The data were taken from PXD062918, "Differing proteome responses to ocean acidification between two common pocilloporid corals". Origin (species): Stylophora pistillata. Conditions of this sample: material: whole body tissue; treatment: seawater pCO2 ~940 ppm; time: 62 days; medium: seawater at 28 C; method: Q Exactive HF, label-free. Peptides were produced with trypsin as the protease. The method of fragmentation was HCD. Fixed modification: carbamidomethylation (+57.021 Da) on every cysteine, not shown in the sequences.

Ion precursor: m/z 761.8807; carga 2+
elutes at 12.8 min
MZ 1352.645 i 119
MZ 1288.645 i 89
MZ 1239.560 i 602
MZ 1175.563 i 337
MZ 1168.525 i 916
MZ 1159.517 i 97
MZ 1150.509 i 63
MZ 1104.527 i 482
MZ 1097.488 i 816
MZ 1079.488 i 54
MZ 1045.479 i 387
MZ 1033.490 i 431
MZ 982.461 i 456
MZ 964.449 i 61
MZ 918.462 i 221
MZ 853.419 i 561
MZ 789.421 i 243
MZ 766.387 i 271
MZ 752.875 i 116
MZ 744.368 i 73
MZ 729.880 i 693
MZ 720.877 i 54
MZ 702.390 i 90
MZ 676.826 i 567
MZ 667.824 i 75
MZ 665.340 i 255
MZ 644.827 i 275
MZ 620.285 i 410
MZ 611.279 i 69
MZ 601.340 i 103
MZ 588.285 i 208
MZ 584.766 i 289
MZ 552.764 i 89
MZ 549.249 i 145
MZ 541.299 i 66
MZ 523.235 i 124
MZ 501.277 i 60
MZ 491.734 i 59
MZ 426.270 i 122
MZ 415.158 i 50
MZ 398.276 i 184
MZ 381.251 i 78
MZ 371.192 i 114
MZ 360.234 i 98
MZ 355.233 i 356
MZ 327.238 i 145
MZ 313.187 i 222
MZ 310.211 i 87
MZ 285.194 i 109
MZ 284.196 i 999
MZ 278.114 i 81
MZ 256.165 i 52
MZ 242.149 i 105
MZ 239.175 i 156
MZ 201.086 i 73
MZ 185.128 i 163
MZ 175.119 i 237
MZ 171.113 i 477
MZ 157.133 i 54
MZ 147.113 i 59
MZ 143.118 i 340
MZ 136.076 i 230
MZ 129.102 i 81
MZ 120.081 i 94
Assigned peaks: 175.12 [y1]; 360.23 [y3]; 665.34 [y6]; 766.39 [y7]; 853.42 [y8]; 982.46 [y9]; 491.73 [y9^2]; 1097.49 [y10]; 549.25 [y10^2]; 1168.53 [y11]; 584.77 [y11^2]; 1239.56 [y12]; 620.29 [y12^2]; 1352.65 [y13]; 676.83 [y13^2]; 171.11 [b2]; 284.20 [b3]; 355.23 [b4]; 426.27 [b5]; 541.30 [b6]; 601.34 [y6-CH4SO]; 702.39 [y7-CH4SO]; 789.42 [y8-CH4SO]; 918.46 [y9-CH4SO]; 964.45 [y9-H2O]; 1033.49 [y10-CH4SO]; 1104.53 [y11-CH4SO]; 1150.51 [y11-H2O]; 552.76 [y11-CH4SO^2]; 1175.56 [y12-CH4SO]; 588.29 [y12-CH4SO^2]; 611.28 [y12-H2O^2]; 1288.65 [y13-CH4SO]; 644.83 [y13-CH4SO^2]; 667.82 [y13-H2O^2]; 143.12 [a2]; 327.24 [a4]; 398.28 [a5]; 729.88 [prec-CH4SO^2]; 752.88 [prec-H2O^2]; 157.13 [int(LA-CO)]; 185.13 [int(LA)]; 256.17 [int(LAA)]; 371.19 [int(LAAD)]
Shortlist: {"GILAADESTGTM[+15.9949]GKR": "high"}
Mods: oxidation on M12 | Share of listed intensity explained: 85% | Cleavages seen: 10 of 14 | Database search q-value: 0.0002 | Species: Stylophora pistillata | Precursor neutral mass: 1521.747 Da